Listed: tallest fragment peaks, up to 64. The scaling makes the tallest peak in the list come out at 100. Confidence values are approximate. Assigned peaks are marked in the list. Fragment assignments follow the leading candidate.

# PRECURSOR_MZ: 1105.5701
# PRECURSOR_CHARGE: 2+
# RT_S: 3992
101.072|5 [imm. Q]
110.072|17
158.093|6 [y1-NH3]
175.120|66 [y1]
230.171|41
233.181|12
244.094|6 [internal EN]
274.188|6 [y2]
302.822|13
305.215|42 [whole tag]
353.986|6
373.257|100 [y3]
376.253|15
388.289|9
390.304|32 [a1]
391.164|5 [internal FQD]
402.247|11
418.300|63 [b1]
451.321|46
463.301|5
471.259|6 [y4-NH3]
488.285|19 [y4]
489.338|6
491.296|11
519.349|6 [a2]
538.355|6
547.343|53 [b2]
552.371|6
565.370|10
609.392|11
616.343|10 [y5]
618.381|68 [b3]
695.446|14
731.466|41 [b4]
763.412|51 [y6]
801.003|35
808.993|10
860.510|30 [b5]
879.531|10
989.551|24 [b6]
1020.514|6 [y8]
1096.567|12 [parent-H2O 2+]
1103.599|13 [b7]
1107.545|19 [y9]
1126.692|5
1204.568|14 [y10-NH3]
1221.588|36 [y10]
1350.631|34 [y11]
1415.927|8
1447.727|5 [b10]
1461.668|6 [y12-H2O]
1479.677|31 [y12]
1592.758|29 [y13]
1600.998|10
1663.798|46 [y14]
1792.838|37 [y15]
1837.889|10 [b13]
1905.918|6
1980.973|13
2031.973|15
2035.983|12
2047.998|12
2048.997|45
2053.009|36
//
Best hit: (+304.21)-LEALEENSQEFQDVVR
Confidence in the match: confident
Mods: a TMTpro tag on the N-terminus; Theoretical neutral mass: 2209.1187 Da; From protein: Protein mono-ADP-ribosyltransferase PARP10 (Parp10, Q8CIE4); Position in protein: 769-784; Observed mass: 2209.126 Da; Stretches of unproven order: Q9-E10

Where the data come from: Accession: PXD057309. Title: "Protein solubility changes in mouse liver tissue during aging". Material from Mus musculus was analysed. The sample: run type: fraction series; material: liver; fraction: 22. Enzyme used for proteolysis: trypsin. For these measurements the instrument was Orbitrap Exploris 480 and fragmentation was done by HCD.